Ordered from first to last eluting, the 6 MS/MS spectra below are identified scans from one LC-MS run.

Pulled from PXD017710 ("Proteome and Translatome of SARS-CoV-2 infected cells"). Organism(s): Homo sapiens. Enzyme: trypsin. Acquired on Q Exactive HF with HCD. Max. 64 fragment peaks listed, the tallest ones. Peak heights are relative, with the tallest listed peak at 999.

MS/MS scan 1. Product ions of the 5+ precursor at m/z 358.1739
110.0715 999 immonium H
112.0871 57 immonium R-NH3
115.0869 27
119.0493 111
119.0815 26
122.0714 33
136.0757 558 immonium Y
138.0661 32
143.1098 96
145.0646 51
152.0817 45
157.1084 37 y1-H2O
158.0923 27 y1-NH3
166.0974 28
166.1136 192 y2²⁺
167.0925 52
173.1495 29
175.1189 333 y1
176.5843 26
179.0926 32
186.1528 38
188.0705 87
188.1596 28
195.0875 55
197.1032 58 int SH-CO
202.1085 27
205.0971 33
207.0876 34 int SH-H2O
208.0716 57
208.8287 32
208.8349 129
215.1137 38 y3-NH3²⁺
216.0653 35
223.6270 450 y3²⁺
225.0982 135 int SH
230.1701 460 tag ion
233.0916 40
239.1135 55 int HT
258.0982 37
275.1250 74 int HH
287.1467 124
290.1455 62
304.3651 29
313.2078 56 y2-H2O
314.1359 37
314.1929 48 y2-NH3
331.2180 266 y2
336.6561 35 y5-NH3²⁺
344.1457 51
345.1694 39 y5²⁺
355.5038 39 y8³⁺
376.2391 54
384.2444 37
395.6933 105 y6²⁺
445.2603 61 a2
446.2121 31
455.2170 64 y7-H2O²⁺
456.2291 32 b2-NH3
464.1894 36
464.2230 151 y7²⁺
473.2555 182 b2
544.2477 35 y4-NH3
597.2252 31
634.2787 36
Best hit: (tmt)-ENYSHHTQDDRR
Certainty: 99%
Also possible: none found
Matched intensity: 73%

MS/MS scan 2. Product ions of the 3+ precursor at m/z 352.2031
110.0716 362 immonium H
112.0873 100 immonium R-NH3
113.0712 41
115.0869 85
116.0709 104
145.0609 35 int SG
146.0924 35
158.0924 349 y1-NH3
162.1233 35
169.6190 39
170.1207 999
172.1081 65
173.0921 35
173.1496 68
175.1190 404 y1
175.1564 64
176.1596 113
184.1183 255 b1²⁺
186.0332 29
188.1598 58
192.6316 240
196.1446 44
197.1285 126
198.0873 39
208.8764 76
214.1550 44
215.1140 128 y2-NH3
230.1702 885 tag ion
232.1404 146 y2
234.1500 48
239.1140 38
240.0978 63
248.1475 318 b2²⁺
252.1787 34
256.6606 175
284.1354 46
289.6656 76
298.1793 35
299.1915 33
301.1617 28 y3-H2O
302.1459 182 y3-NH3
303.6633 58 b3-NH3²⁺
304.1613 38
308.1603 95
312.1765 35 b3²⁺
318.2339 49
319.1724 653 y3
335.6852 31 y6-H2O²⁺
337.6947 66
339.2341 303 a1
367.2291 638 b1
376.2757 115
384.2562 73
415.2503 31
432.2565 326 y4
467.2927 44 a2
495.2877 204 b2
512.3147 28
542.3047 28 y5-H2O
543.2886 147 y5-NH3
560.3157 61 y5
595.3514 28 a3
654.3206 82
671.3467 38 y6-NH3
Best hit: (tmt)-HQQISGR
Certainty: 99%
Also possible: none found
Matched intensity: 63%

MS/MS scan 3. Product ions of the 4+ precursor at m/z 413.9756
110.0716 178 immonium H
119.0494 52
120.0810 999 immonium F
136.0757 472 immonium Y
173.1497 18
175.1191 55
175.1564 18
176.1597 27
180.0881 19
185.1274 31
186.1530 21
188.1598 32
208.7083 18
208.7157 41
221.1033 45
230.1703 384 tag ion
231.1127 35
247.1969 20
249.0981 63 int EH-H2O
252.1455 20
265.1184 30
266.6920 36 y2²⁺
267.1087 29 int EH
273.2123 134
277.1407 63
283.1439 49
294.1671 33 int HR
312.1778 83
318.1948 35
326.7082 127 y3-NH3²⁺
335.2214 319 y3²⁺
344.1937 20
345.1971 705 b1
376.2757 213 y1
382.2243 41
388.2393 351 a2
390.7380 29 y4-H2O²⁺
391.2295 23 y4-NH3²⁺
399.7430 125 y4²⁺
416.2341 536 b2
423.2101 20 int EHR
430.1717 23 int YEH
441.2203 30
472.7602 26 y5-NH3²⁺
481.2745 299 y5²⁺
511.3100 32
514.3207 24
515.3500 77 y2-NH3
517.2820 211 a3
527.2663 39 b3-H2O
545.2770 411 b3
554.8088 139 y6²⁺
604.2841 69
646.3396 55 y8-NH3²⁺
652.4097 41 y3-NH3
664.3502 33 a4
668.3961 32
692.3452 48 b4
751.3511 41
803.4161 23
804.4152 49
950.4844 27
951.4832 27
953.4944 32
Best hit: (tmt)-DAEFYEHRK(tmt)
Certainty: 99%
Also possible: none found
Matched intensity: 82%

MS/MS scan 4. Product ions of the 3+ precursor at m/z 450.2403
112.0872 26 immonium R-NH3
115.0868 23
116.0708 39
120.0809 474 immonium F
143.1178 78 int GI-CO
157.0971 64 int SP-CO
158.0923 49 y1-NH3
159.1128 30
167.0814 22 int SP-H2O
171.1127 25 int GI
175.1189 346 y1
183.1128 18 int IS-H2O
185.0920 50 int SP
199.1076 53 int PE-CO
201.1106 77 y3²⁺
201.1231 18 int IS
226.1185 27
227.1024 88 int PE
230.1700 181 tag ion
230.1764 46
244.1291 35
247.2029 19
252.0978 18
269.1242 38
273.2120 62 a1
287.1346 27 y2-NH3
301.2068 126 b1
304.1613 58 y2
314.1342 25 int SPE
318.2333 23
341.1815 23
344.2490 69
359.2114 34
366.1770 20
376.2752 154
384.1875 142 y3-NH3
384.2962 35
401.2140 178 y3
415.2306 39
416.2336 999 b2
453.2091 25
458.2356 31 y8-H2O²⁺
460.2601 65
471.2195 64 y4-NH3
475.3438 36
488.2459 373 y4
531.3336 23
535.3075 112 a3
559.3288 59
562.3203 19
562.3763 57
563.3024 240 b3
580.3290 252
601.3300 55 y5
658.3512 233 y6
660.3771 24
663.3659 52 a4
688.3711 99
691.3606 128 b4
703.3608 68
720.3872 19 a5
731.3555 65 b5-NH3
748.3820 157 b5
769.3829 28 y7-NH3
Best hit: (tmt)-ADFQGISPER
Certainty: 99%
Also possible: none found
Matched intensity: 77%

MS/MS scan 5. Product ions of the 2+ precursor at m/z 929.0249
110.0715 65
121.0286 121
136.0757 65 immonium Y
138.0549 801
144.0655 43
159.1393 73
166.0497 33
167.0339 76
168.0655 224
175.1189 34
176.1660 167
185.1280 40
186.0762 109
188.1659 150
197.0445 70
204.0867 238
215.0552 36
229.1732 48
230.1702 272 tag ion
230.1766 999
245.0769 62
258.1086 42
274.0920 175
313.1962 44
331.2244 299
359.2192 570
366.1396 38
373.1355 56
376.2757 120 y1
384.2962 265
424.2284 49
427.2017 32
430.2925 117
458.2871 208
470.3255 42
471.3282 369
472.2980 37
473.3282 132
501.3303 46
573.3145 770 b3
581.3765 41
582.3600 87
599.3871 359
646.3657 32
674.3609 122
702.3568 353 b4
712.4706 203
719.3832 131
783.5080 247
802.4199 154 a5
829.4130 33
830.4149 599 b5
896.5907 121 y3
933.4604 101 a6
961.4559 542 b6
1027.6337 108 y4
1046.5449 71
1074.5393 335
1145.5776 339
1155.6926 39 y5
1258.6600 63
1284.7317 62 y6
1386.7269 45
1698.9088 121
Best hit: (tmt)-VDEEQMK(tmt)YK(tmt)
Certainty: 90%
Also possible: none found
Matched intensity: 29%

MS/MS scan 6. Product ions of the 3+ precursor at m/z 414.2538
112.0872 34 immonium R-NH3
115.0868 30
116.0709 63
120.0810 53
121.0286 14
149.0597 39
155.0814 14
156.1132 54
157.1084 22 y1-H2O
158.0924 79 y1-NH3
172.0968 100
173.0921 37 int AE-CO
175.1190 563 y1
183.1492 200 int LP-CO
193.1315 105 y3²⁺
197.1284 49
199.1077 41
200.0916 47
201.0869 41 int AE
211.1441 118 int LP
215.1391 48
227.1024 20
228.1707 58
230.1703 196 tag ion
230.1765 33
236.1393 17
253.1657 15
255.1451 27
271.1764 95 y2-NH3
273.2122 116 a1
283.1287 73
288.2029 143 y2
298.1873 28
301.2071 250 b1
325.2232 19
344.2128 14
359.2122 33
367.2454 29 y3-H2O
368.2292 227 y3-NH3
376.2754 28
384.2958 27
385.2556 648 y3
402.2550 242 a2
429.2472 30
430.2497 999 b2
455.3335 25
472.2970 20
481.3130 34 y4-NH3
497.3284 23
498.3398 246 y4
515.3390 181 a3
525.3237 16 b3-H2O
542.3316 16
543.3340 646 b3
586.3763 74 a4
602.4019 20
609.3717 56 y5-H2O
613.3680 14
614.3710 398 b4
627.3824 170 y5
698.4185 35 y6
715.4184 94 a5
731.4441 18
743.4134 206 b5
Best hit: (tmt)-AELAELPLR
Certainty: 99%
Also possible: none found
Matched intensity: 85%